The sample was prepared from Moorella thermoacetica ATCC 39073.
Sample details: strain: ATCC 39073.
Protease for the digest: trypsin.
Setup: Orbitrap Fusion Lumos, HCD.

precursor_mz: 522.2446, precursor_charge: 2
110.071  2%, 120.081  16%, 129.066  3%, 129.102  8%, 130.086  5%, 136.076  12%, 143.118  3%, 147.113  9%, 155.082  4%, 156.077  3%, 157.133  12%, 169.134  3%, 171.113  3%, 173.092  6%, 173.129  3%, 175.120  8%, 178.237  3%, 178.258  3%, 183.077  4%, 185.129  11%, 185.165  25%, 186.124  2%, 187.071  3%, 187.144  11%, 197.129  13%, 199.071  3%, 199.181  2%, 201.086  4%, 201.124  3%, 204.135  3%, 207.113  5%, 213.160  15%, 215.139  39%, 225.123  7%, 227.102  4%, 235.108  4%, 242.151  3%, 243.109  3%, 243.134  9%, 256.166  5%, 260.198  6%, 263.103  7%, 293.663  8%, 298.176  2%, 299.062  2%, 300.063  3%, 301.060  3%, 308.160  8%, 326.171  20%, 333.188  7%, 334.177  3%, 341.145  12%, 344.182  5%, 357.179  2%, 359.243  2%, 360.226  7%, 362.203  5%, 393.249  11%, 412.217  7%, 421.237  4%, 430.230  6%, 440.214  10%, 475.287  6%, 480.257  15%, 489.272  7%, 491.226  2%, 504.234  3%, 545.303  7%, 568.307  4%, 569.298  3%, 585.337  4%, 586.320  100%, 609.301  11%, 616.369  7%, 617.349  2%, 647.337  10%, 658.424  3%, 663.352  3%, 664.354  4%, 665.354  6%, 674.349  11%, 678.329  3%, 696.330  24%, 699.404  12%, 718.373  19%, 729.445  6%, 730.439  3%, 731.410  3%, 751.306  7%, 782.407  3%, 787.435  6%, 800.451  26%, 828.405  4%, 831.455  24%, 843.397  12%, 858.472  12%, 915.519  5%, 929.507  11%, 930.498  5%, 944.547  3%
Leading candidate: EAFSEFSAR, probability 90%
Modified residues: none | Elemental formula: C46H66N12O16 | Calculated monoisotopic mass: 1042.4720 Da | Matched intensity: 13% | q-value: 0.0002 | Taxon: Moorella thermoacetica | Neutral mass: 1042.475 Da
Peak labels:
175.12,y1
333.19,y3
480.26,y4
609.30,y5
696.33,y6
843.40,y7
201.09,b2
678.33,y6-H2O
183.08,b2-H2O
173.09,a2
120.08,F immonium
Probable co-eluting peptide: IAALEGELAR, 2+, precursor 521.80. Ions: b2 185.13, b3 256.17, y3 359.24, y5 545.30, y6 674.35, y7 787.44, y8 858.47, y9 929.51